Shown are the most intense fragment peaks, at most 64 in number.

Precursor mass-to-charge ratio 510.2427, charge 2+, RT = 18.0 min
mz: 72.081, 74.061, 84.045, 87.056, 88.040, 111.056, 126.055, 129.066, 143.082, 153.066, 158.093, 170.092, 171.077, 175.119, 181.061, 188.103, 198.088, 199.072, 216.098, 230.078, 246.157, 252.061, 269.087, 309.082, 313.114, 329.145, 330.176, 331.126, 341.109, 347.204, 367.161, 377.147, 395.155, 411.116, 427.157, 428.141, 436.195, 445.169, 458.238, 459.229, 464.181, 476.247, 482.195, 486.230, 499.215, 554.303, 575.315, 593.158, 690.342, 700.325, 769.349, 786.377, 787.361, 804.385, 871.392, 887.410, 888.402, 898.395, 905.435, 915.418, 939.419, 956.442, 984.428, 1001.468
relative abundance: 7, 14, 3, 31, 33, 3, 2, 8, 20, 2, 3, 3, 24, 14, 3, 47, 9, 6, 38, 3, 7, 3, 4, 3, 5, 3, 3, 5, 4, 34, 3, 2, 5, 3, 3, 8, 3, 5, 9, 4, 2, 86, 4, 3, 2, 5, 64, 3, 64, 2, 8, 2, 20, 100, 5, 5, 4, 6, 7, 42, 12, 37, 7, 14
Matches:
  NTNDVETAR | 99%
Error: +2.8 ppm
Intensity explained: 71%
Bonds covered: 8 of 8
From protein: Catenin beta-1 (CTNNB1, P35222)
Species: Homo sapiens
Interpreted peaks:
804.385 → y7
476.247 → y4
690.342 → y6
575.315 → y5
188.103 → a2
216.098 → b2
347.204 → y3
88.040 → imm. D
87.056 → a1
787.361 → y7-NH3
175.119 → y1
74.061 → imm. T
458.238 → y4-H2O
198.088 → b2-H2O
428.141 → b4-NH3
246.157 → y2
905.435 → y8
72.081 → imm. V
199.072 → b2-NH3
331.126 → internal TND
445.169 → b4
313.114 → b3-NH3
888.402 → y8-NH3
329.145 → internal NDV
427.157 → b4-H2O
230.078 → internal ND
84.045 → imm. E-H2O
158.093 → y1-NH3
330.176 → y3-NH3
786.377 → y7-H2O

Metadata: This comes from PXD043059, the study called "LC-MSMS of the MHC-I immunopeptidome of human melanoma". Species of origin: Homo sapiens. Sample conditions: extract: MHC class I immunoprecipitated peptides. The workflow contained no protease digestion step. Instrument = orbitrap.